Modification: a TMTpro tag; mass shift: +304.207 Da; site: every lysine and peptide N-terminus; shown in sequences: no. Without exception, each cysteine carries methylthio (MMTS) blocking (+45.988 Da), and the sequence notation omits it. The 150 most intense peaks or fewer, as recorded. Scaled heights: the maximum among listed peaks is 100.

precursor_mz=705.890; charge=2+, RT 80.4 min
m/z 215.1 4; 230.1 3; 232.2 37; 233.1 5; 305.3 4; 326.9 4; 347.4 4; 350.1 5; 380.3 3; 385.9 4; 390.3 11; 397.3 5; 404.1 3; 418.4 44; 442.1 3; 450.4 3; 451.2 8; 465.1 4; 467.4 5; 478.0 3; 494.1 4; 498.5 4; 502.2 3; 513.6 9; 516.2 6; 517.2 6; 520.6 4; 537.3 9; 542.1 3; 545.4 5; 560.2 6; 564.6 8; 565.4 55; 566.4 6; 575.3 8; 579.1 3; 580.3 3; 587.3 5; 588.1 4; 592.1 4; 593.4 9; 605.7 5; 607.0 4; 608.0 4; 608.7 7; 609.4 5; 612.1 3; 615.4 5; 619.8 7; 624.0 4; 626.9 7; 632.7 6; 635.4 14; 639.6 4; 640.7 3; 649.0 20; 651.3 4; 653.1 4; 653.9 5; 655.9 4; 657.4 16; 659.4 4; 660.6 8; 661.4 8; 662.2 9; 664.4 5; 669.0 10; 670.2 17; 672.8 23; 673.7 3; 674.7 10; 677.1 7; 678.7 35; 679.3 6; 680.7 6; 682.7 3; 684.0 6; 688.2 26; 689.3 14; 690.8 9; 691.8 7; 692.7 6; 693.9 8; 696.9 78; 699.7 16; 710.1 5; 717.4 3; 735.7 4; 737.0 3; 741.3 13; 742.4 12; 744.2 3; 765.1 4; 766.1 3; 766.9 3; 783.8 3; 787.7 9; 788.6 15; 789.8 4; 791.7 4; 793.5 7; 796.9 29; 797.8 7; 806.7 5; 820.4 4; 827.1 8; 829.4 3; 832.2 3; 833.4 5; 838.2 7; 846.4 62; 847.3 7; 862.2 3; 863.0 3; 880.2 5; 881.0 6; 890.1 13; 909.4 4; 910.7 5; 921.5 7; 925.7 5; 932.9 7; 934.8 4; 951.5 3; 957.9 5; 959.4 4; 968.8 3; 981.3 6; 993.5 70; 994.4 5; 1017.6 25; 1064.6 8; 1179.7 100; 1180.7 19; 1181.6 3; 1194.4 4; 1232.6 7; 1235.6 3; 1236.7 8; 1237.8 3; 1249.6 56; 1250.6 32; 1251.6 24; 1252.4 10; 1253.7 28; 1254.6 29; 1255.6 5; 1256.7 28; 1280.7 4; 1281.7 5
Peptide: LFPMSALDGR
Probability: 0.99
Lower-ranked matches: -
Mods: only the fixed ones; Explained intensity: 34%; Cleavages seen: 7 of 9; Protein's organism: Homo sapiens; Measured neutral mass: 1409.765 Da
Fragment matches:
232.2	y(2)
390.3	a(1)
418.4	b(1)
537.3	a(2)
565.4	b(2)
566.4	b(2) M+1
696.9	precursor-H2O++
793.5	b(4)
829.4	y(8)-NH3
846.4	y(8)
847.3	y(8) M+1
951.5	b(6)
993.5	y(9)
994.4	y(9) M+1
1064.6	b(7)
1179.7	b(8)
1180.7	b(8) M+1
1236.7	b(9)
1237.8	b(9) M+1

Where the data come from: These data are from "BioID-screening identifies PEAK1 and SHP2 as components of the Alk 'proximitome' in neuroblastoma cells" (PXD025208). Organism: Homo sapiens. Sample conditions: strain: neuroblastoma cell line expressing inducible ALK-BirA*; material: cells; extract: streptavidin pull-down of biotinylated proteins. Protein cleavage by trypsin. The instrument was Orbitrap Fusion Lumos, and the fragmentation method was CID. Fragment tolerance: 0.5 m/z.